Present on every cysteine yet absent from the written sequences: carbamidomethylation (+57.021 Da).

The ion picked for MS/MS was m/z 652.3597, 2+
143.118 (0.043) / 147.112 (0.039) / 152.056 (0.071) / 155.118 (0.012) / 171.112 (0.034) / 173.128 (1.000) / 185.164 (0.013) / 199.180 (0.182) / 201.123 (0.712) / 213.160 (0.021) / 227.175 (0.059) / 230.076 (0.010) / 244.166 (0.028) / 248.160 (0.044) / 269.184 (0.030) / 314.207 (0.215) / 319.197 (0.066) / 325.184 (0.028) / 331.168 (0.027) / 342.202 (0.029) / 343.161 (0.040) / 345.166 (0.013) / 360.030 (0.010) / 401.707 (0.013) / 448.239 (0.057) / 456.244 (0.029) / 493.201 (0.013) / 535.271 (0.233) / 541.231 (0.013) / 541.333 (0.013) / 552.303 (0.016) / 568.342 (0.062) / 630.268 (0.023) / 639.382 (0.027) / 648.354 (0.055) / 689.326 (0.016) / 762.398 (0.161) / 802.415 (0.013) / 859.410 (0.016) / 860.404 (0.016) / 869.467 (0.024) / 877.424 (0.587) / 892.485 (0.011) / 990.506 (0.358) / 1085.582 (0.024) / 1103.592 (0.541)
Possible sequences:
1. TVLLDNISEATK (prob. 99%)
Modifications: none
Calculated monoisotopic mass: 1302.7031 Da
Precursor error: +1.3 ppm
Cleavages seen: 10 of 11
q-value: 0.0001
Protein's organism: Caenorhabditis elegans
Precursor neutral mass: 1302.705 Da
Residues whose order the peaks leave open: T1-V2
Ion assignments: y1 at 147.112 | a2 at 173.128 | VL-CO internal at 185.164 | LL-CO internal at 199.180 | b2 at 201.123 | VL internal at 213.160 | LL internal at 227.175 | DN internal at 230.076 | y2 at 248.160 | b3 at 314.207 | y3 at 319.197 | LLD internal at 342.202 | LDN internal at 343.161 | y4 at 448.239 | LLDN internal at 456.244 | y5 at 535.271 | y10 2+ at 552.303 | y6 at 648.354 | y7 at 762.398 | y8-H2O at 859.410 | y8-NH3 at 860.404 | y8 at 877.424 | y9 at 990.506 | y10-H2O at 1085.582 | y10 at 1103.592

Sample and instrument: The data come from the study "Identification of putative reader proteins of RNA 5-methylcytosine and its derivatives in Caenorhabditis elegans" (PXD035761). The sample is from Caenorhabditis elegans. The sample: material: whole worm lysate, RNA bait pulldown; time: gravid adult; medium: NGM plates with E. coli HB101. Peptides were produced with trypsin as the protease. The mass spectrometer was Q Exactive. These are deconvoluted peaks, so an ion of higher charge, the precursor included, can appear at its 1+ m/z.